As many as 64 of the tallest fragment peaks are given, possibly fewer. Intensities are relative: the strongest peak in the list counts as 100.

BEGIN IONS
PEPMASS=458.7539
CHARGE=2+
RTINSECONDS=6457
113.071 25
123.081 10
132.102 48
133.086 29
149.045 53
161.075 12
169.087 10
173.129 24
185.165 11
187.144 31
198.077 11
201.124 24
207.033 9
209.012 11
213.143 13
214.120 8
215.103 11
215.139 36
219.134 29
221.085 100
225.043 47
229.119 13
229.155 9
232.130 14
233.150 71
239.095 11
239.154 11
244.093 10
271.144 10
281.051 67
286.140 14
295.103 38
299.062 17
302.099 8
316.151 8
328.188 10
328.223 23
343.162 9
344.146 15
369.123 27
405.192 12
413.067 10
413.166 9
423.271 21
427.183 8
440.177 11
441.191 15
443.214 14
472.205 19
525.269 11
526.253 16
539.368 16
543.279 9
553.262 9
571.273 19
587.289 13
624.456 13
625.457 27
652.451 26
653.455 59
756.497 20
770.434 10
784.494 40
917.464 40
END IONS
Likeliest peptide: GADDLVLTL
Estimated probability: 0.99
Modified residues: none | Calculated monoisotopic mass: 915.4913 Da | Backbone bonds with an ion: 5 of 8 | Taxon: Homo sapiens | Order not fixed by the main ion series: G1-D3, D4-L5
Peak identities: 132.102 y1, 215.139 y2-18, 233.150 y2, 244.093 b3, 328.223 y3-18, 472.205 b5, 543.279 a6, 553.262 b6-18, 571.273 b6, 770.434 y7-18

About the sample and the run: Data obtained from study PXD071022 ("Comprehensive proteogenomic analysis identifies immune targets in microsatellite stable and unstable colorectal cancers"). The sample is from Homo sapiens. Sample details: material: primary tumor tissue (colon); clinical group: colorectal adenocarcinoma; extract: HLA class I peptides (W6/32 immunoprecipitation). No protease digestion was performed before the peptides were measured. MS instrument: Orbitrap Ascend.